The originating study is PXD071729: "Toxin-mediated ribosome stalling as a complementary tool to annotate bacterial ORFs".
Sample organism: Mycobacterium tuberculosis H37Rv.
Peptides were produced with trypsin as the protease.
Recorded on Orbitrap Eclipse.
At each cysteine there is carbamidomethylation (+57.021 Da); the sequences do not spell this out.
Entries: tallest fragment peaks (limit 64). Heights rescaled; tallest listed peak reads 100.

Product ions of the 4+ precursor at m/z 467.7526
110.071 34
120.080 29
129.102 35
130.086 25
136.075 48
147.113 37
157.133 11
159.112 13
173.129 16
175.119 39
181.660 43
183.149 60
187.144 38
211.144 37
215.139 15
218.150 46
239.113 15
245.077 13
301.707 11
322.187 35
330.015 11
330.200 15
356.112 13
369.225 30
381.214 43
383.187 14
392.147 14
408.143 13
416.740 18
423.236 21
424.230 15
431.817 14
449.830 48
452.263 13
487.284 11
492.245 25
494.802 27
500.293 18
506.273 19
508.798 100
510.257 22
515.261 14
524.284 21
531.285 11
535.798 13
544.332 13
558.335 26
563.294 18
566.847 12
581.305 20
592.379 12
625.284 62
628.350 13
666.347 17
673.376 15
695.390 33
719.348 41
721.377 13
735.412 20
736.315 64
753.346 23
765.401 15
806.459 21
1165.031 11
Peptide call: ALHTTGPKPLVQDEYAK
ID confidence: 99%
Elemental formula: C84H134N22O26 | Intensity explained: 56% | Cleavages seen: 12 of 16 | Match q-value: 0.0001 | Protein: Putative S-adenosyl-L-methionine-dependent methyltransferase Rv1896c (Rv1896c, P9WFH7) | Protein positions: 34-50 | Taxon: Mycobacterium tuberculosis | Measured neutral mass: 1866.981 Da | Order not shown by the fragments: A1-H3, P7-K8, P9-L10
Peak labels:
110.071 34 H immonium
120.080 29 ?
129.102 35 y1-H2O
130.086 25 y1-NH3
136.075 48 Y immonium
147.113 37 y1
157.133 11 a2
159.112 13 ?
173.129 16 ?
175.119 39 ?
181.660 43 ?
183.149 60 int PL-CO
187.144 38 ?
211.144 37 int PL
215.139 15 ?
218.150 46 y2
239.113 15 int HT
245.077 13 int DE
301.707 11 ?
322.187 35 b3
330.015 11 ?
330.200 15 ?
356.112 13 ?
369.225 30 ?
381.214 43 y3
383.187 14 ?
392.147 14 ?
408.143 13 int DEY
416.740 18 ?
423.236 21 b4
424.230 15 ?
431.817 14 ?
449.830 48 ?
452.263 13 ?
487.284 11 ?
492.245 25 y4-H2O
494.802 27 ?
500.293 18 ?
506.273 19 b5-H2O
508.798 100 b10^2
510.257 22 y4
515.261 14 ?
524.284 21 b5
531.285 11 ?
535.798 13 ?
544.332 13 ?
558.335 26 b11^2
563.294 18 b6-H2O
566.847 12 ?
581.305 20 b6
592.379 12 ?
625.284 62 y5
628.350 13 ?
666.347 17 ?
673.376 15 ?
695.390 33 ?
719.348 41 ?
721.377 13 ?
735.412 20 ?
736.315 64 y6-NH3
753.346 23 y6
765.401 15 y14-NH3^2
806.459 21 b8
1165.031 11 ?